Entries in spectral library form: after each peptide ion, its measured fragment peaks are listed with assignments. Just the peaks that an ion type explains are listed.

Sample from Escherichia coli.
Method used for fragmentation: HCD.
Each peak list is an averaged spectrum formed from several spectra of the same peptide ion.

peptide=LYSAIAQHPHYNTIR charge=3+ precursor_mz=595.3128
	131.082=2% int. SA-28
	136.076=100% Imm-Y
	158.092=2% y1-17
	159.076=4% int. SA
	175.119=13% y1
	200.103=4% int. AQ
	223.107=2% int. YS-28
	233.092=3% int. YS-18
	249.160=49% a2
	251.102=2% int. YS
	272.160=11% int. SAI
	277.154=11% b2
	313.187=5% int. IAQ
	337.162=6% int. AQH
	343.197=6% int. SAIA
	346.176=5% b3-18
	364.186=2% b3
	379.164=3% int. YNT
	417.213=2% b4-18
	450.738=3% y7(2+)
	503.294=4% y4
	510.262=3% y8-18(2+)
	519.267=2% y8(2+)
	618.815=5% y10(2+)
	666.357=8% y5
	675.357=4% y11(2+)
	710.875=3% y12(2+)
	754.392=11% y13(2+)
	803.416=7% y6
	835.923=2% y14(2+)
	883.442=2% y7-17
	900.468=69% y7
	1037.527=14% y8
	1165.585=4% y9
	1236.622=5% y10
Confidence in the match: 99%

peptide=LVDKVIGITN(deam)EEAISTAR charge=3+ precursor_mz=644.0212
	157.133=7% int. AI-28
	171.076=4% int. ST-18
	173.092=5% int. TA
	175.119=23% y1
	185.129=7% int. AI
	185.165=49% a2
	187.144=6% int. IT-28
	189.087=7% int. ST
	199.071=5% int. TN(deam)-18
	201.123=25% int. IS
	213.160=35% b2
	215.139=4% int. IT
	217.082=24% int. TN(deam)
	244.129=12% int. DK
	245.077=15% int. N(deam)E
	246.156=7% y2
	259.092=7% int. EE
	284.197=6% int. IGI
	328.114=5% int. TN(deam)E-18
	328.186=5% b3
	346.124=12% int. TN(deam)E
	347.203=17% y3
	374.119=7% int. N(deam)EE
	383.266=7% int. VIGI
	417.208=4% y4-17
	434.236=100% y4
	445.156=5% int. N(deam)EEA
	456.282=13% b4
	475.167=7% int. TN(deam)EE
	537.340=7% b5-18
	547.320=72% y5
	555.351=22% b5
	618.357=84% y6
	668.434=22% b6
	725.456=30% b7
	729.388=7% y7-18
	747.398=69% y7
	810.545=5% a8
	838.540=32% b8
	858.431=8% y8-18
	876.441=25% y8
	973.460=5% y9-18
	991.469=33% y9
	1054.616=9% b10
	1074.502=4% y10-18
	1092.517=21% y10
	1183.656=5% b11
	1262.624=7% y12
	1375.708=4% y13
	1383.740=4% b13
Confidence in the match: 99%